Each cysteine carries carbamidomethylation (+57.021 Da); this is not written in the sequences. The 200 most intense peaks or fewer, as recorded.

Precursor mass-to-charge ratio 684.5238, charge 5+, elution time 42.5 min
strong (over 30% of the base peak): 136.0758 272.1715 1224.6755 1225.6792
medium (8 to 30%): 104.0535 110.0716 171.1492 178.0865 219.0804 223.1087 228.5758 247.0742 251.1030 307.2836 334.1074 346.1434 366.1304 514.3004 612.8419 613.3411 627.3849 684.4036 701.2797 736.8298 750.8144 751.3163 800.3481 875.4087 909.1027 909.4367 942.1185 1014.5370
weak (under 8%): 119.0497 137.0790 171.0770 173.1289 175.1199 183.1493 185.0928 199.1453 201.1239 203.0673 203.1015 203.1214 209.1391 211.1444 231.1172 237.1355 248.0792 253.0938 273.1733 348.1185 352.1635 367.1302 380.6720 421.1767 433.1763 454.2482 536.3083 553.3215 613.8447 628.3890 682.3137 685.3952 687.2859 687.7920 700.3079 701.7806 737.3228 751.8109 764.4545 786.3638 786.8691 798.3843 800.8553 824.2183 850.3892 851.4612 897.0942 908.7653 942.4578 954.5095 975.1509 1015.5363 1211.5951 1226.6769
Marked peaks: y(1) = 175.12; y(2) = 272.17; y(4) = 514.30; y(5) = 627.38; y(8) = 1014.54; y(10) = 1224.68; y(10) 2+ = 612.84; y(20) 3+ = 798.38; y(23) 3+ = 908.77; b(2) = 251.10; b(3) = 366.13; b(3)-H2O = 348.12; a(2) = 223.11; int. VV-CO = 171.15; int. VT-CO = 173.13; int. PI-CO = 183.15; int. TT-H2O = 185.09; int. VV = 199.15; int. VT = 201.12; int. SD = 203.07; int. TT = 203.10; int. MV-CO = 203.12; int. HV-CO = 209.14; int. PI = 211.14; int. DM-CO = 219.08; int. MV = 231.12; int. HV = 237.14; int. DM = 247.07; int. HD = 253.09; int. SDM = 334.11; int. DMV = 346.14; int. DHV = 352.16; int. SDMV = 433.18; immonium M = 104.05; immonium H = 110.07; immonium Y = 136.08; immonium Y iso1 = 137.08; int. DM iso1 = 248.08; y(2) iso1 = 273.17; b(3) iso1 = 367.13; y(10) 2+ iso1 = 613.34; y(10) 2+ iso2 = 613.84; y(5) iso1 = 628.39; y(23) 3+ iso1 = 909.10; y(23) 3+ iso2 = 909.44; y(8) iso1 = 1015.54; y(10) iso1 = 1225.68; y(10) iso2 = 1226.68
Best hit: YSDMVVTTEDGHSFHHDHVPIYSHLLEPR (0.90)
Chemical formula: C152H220N42O47S
Calculated mass: 3417.5837 Da
Precursor error: -0.3 ppm
Bonds covered: 10 of 28
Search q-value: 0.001
Observed mass: 3417.583 Da

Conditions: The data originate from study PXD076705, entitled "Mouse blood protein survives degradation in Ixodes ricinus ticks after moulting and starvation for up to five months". Source species: Ixodes ricinus. Sample details: material: whole tick protein extract (pooled ticks). The digesting enzyme was trypsin. Tandem mass spectra were obtained on Q Exactive HF by means of HCD fragmentation.